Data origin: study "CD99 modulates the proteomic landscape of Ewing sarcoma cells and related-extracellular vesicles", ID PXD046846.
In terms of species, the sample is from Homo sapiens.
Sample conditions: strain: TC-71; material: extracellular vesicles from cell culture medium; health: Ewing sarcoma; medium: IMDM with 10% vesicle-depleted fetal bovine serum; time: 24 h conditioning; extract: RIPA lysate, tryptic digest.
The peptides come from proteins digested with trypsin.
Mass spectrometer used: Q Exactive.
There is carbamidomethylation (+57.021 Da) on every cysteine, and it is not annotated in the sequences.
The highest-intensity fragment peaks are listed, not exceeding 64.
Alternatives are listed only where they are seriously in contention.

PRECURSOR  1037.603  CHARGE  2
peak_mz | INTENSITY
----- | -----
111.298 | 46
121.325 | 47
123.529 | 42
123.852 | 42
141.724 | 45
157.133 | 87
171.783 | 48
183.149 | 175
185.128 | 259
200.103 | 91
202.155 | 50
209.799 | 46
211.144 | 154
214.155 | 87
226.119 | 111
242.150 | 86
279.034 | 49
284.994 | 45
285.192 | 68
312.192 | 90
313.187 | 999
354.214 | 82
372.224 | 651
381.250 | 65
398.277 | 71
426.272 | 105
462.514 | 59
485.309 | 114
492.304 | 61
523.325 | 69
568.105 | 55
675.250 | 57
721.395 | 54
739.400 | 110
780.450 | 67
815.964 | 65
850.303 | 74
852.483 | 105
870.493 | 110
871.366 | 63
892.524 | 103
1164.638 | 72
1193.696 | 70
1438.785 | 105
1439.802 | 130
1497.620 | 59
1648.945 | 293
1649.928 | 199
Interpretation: IAQLPLTGSTSIIFFLPQK (0.99)
Mods: none
Elemental formula: C99H160N22O26
Protein's organism: Bos taurus
Order not shown by the fragments: I1-A2, T7-S9, T10-I12, I13-F15, P17-K19
Fragment assignments: 157.133 a2; 183.149 int. LP-CO; 185.128 b2; 200.103 int. AQ; 211.144 int. LP; 214.155 int. QL-CO; 226.119 int. PQ; 242.150 int. QL; 285.192 a3; 312.192 int. PLT; 313.187 b3; 354.214 y3-H2O; 372.224 y3; 398.277 a4; 426.272 b4; 485.309 y4; 523.325 b5; 815.964 y15-H2O++; 892.524 y7; 1193.696 y10; 1438.785 y13; 1648.945 y15